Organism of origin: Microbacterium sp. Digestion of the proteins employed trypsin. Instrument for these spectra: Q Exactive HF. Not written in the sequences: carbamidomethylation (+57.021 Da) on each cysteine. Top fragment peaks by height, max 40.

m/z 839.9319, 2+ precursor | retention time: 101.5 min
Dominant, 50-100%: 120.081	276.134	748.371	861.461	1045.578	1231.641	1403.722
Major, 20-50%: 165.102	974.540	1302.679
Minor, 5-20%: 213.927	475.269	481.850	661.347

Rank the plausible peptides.
FQTAGEALLSWTAQR (confidence 99%)

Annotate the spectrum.
120.081 [Imm-F]; 276.134 [b2]; 661.347 [y5]; 748.371 [y6]; 861.461 [y7]; 974.540 [y8]; 1045.578 [y9]; 1231.641 [y11]; 1302.679 [y12]; 1403.722 [y13]